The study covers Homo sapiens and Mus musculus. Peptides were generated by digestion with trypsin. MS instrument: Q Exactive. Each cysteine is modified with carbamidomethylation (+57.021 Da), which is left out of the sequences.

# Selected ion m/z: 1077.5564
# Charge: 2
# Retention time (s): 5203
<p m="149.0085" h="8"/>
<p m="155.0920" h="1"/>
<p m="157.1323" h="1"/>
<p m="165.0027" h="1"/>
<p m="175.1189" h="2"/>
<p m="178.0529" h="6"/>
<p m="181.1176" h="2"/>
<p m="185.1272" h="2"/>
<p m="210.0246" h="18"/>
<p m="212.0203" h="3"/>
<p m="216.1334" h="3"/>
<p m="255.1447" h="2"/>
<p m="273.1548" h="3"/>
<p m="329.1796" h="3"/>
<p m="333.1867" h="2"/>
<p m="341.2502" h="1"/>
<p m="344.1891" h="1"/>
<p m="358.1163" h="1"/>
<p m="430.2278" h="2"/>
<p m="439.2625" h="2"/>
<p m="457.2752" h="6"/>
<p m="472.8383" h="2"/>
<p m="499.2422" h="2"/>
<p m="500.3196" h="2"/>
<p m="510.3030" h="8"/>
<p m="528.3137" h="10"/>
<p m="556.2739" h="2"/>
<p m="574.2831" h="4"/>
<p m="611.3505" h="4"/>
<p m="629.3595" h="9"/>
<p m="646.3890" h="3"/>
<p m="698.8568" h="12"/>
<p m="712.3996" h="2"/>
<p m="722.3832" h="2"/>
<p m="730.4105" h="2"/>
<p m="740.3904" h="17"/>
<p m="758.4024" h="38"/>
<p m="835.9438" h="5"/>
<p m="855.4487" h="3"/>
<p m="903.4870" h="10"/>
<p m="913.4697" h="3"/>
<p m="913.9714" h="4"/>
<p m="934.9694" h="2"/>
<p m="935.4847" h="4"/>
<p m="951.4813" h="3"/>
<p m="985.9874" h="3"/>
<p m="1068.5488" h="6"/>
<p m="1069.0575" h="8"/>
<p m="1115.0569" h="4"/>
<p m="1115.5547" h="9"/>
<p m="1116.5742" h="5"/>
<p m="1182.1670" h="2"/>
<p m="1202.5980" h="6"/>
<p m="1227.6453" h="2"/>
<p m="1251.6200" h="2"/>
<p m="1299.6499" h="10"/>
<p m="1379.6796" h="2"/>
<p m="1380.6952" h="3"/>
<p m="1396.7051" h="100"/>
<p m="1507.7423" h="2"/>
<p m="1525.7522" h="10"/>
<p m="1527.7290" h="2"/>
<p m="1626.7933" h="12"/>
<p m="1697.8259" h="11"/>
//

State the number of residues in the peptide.
Residue count: 22.

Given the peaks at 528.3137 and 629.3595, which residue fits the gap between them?
The gap is 101.0458, which matches threonine (T), residue mass 101.0477.

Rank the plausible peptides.
ALGSKATEPPSPDAGELSLASR
Estimated probability: 99%
Competing matches: none in contention

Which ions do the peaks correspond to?
175.12: y1; 333.19: y3; 646.39: y6; 903.49: y9; 1115.55: y11; 1202.60: y12; 1299.65: y13; 1396.71: y14; 698.86: y14^2+; 1525.75: y15; 1626.79: y16; 1697.83: y17; 913.47: y18^2+; 185.13: b2; 329.18: b4; 457.28: b5; 528.31: b6; 629.36: b7; 758.40: b8; 855.45: b9; 1251.62: b13; 1379.68: b15; 1507.74: y15-H2O; 439.26: b5-H2O; 510.30: b6-H2O; 611.35: b7-H2O; 740.39: b8-H2O; 935.48: b10-NH3; 157.13: a2; 500.32: a6; 730.41: a8; 1068.55: p-H2O^2+; 216.13: int. SK; 255.14: int. GSK-H2O; 273.15: int. GSK; 344.19: int. GSKA; 430.23: int. KATE; 913.97: y18^2+ isotope; 1069.06: p-H2O^2+ isotope

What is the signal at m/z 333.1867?
The identity of the m/z 333.1867 peak is y3: the last 3 residues (ASR), charge 1+.